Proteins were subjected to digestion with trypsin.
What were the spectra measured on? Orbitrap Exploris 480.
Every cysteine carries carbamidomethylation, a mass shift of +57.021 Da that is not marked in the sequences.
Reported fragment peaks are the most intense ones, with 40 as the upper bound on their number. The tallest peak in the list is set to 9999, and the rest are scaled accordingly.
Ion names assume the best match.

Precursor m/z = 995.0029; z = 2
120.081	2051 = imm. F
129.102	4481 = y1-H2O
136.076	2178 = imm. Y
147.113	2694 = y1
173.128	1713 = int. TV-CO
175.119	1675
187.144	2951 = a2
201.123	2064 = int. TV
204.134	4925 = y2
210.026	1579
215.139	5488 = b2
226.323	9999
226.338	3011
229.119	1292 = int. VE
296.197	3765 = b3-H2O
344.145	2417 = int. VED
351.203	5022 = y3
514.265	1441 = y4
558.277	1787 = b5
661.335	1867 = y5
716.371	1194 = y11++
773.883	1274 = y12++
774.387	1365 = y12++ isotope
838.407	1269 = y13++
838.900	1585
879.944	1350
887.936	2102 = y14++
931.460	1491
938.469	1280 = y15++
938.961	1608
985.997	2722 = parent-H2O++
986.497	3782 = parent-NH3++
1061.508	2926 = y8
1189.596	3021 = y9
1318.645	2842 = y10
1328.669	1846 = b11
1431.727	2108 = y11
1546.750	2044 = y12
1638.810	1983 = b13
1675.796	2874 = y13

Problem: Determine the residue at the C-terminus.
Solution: Lysine, written K.

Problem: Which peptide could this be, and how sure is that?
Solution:
- LTVEDLEKERDFYFGK, 99%